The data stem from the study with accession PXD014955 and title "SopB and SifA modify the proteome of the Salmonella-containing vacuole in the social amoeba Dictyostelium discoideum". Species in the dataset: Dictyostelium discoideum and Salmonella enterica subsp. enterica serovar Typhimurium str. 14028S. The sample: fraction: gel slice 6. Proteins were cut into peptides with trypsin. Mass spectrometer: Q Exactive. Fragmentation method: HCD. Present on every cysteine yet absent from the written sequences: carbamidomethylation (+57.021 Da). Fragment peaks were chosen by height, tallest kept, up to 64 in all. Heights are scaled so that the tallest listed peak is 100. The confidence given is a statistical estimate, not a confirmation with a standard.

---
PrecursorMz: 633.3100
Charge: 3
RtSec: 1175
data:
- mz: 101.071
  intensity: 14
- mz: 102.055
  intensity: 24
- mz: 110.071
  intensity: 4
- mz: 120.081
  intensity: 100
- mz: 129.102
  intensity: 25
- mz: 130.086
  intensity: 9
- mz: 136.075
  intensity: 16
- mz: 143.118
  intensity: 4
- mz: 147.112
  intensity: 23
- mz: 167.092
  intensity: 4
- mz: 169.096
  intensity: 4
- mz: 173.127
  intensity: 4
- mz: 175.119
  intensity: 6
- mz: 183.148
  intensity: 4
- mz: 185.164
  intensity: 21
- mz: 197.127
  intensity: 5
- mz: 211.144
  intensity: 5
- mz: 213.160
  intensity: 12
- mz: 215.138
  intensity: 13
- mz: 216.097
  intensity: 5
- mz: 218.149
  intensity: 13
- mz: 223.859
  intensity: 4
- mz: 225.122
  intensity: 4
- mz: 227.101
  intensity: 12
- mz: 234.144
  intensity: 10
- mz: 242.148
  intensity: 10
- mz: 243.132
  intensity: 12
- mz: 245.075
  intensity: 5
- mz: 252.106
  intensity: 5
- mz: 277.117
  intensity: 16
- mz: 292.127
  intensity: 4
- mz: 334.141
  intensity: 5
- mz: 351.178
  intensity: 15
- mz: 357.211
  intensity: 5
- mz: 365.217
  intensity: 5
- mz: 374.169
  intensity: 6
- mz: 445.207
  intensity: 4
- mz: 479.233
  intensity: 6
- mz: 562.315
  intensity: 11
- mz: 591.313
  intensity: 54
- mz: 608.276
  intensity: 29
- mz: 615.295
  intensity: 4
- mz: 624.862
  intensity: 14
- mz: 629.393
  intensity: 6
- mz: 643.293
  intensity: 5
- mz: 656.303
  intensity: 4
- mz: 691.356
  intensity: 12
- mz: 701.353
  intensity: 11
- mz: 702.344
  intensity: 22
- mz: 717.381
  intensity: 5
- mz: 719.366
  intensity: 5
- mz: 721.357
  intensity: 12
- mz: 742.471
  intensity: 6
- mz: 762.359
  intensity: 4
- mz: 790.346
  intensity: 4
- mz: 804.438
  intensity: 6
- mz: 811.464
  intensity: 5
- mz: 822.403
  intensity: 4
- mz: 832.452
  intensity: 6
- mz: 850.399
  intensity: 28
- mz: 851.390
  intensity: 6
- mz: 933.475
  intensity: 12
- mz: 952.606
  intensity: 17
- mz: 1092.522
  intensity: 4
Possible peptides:
  IVDEGEFFEIQPEFAK (99%)
PTMs: none
Elemental formula: C89H128N18O28
Monoisotopic mass: 1896.9145 Da
Share of listed intensity explained: 63%
From protein: Propionyl-CoA carboxylase beta chain, mitochondrial (pccB, Q8T131)
Position in protein: 337-352
Organism: Dictyostelium discoideum
Precursor neutral mass: 1896.908 Da
Assigned peaks:
Q immonium	101.07
E immonium	102.06
F immonium	120.08
y1-H2O	129.10
y1-NH3	130.09
y1	147.11
a2	185.16
b2	213.16
EI-CO internal	215.14
y2	218.15
EI-H2O internal	225.12
PE internal	227.10
IQ internal	242.15
EI internal	243.13
DE internal	245.08
EF internal	277.12
GEF internal	334.14
y6-H2O^2+	351.18
y3	365.22
PEF internal	374.17
PEFA internal	445.21
y5	591.31
a6	615.30
b6	643.29
y6-H2O	701.35
y6-NH3	702.34
y6	719.37
y12^2+	721.36
y7	832.45